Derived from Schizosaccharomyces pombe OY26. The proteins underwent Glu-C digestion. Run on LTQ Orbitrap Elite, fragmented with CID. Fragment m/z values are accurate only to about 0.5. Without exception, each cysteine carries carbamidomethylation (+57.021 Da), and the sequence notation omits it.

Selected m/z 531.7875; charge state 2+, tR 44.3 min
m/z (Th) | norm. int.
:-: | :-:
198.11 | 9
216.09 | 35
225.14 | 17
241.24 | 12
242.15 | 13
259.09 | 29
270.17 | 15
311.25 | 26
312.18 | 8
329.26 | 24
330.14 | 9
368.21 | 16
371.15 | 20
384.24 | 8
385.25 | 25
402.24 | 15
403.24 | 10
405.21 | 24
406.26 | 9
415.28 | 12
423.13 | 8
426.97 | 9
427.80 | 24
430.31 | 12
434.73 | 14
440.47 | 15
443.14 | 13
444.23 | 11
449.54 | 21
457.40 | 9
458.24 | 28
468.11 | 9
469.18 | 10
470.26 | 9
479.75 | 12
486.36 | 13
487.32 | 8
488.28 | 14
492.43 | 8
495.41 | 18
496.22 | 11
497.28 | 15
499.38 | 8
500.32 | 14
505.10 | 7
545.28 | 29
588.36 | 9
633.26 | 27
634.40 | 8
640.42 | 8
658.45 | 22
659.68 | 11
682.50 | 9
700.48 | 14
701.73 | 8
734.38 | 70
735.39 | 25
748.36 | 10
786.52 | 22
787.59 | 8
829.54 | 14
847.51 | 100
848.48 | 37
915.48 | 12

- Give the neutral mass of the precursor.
  The expression (m/z − 1.00728) × 2 evaluates to 1061.560 Da.

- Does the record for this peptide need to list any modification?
  No modification to report.

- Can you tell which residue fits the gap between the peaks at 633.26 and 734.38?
  Spacing 101.12 -> threonine (T), residue mass 101.05.

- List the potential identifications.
    SKLTDLKEE | 0.99

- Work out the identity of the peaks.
  b(2)-H2O 198.11 | b(2) 216.09 | y(2)-H2O 259.09 | b(3)-H2O 311.25 | b(3) 329.26 | y(3) 405.21 | y(3) iso1 406.26 | b(4) 430.31 | y(8)^2 488.28 | y(4)-H2O 500.32 | b(5) 545.28 | y(5) 633.26 | y(5) iso1 634.40 | b(6)-H2O 640.42 | b(6) 658.45 | y(6) 734.38 | y(6) iso1 735.39 | b(7) 786.52 | b(7) iso1 787.59 | y(7) 847.51 | y(7) iso1 848.48 | b(8) 915.48

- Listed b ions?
  b2, b3, b4, b5, b6, b7 and b8.

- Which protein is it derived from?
  Heat shock protein 78, mitochondrial (hsp78, O74402), residues 379 to 387.

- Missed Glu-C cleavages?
  missed=1; after E8.

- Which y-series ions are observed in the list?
  y3, y5, y6, y7 and y8.